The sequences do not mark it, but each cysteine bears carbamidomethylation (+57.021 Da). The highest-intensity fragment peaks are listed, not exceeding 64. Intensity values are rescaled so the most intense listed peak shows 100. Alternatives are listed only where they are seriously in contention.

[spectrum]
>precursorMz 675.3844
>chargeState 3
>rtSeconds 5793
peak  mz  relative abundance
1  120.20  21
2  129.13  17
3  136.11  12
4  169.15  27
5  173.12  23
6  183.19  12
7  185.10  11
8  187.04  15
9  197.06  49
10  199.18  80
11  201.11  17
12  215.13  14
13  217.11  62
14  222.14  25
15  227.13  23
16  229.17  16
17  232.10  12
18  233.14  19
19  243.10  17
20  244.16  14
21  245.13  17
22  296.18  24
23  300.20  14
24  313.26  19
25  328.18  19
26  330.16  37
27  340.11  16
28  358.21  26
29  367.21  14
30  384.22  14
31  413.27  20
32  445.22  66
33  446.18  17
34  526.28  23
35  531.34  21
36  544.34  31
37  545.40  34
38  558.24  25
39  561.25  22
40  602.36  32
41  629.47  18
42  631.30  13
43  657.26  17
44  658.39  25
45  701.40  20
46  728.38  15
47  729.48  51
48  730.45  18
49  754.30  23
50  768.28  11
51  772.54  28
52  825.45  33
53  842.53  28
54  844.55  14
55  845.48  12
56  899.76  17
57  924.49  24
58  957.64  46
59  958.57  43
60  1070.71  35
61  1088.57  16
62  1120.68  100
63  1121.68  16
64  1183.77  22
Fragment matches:
ion	m/z
y_4	545.40
y_5	658.39
y_6	729.48
y_7	842.53
y_8	957.64
y_9	1070.71
y_10	1183.77
y_16(2+)	899.76
b_2	227.13
a_2	199.18
a_4	313.26
y_6 isotope	730.45
Assignment: LIGGQEDQLIDIALEIKR
P(correct): 0.90
Modified residues: none
Formula: C89H154N24O29
Mass error: +0.0 ppm
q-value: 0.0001
Protein match: 4-hydroxy-2-oxovalerate aldolase 2 (bphI-2, A0R4S6)

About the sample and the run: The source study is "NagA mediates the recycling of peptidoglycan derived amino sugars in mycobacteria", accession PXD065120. The sample originates from Mycolicibacterium smegmatis. Conditions of this sample: material: whole cells; medium: Middlebrook 7H9; time: mid-exponential phase (OD600 0.8); genotype: nagA deletion mutant. The peptides result from digestion with trypsin. The peptides were measured on Orbitrap Fusion. Fragment tolerance: 0.5 m/z.